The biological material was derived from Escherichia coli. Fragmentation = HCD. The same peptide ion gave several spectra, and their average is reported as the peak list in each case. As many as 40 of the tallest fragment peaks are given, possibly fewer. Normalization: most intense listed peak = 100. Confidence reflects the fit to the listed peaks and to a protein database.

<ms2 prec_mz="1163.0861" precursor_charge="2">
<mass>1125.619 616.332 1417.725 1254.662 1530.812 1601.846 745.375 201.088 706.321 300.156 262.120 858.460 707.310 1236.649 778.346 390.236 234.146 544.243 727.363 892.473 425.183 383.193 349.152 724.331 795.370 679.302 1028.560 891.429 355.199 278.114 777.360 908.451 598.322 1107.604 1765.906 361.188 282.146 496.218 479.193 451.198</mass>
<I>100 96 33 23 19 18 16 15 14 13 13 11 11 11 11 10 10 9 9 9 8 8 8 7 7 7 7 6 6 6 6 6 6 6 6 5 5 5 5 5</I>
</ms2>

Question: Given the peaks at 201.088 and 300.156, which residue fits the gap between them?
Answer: Observed 99.068, residue mass 99.068, matched to valine (V).

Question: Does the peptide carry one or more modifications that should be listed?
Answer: No, none to report.

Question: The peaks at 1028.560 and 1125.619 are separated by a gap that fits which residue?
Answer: The step is 97.059; proline (P) has residue mass 97.053 and matches it.

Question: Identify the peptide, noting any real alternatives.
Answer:
1. EAVFNYALYEPGLLEPEGVSK (firm)

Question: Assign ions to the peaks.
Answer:
y11: 1125.619
y6: 616.332
y13: 1417.725
y12: 1254.662
y14: 1530.812
y15: 1601.846
y7: 745.375
b2: 201.088
b6-H2O: 706.321
b3: 300.156
int FN: 262.120
y8: 858.460
b6-NH3: 707.310
y12-H2O: 1236.649
b7-NH3: 778.346
y4: 390.236
y2: 234.146
b5-NH3: 544.243
y7-H2O: 727.363
int FNY: 425.183
int PEGV: 383.193
int NYA: 349.152
b6: 724.331
b7: 795.370
y10: 1028.560
b8-NH3: 891.429
int NY: 278.114
b7-H2O: 777.360
b8: 908.451
y6-H2O: 598.322
y11-H2O: 1107.604
int VFN: 361.188
b3-H2O: 282.146
int FNYA: 496.218

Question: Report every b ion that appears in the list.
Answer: b2, b3, b6, b7 and b8.

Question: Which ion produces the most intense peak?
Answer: The ion y11 accounts for m/z 1125.619: the last 11 residues (PGLLEPEGVSK), charge 1+.

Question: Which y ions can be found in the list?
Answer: y2, y4, y6, y7, y8, y10, y11, y12, y13, y14 and y15.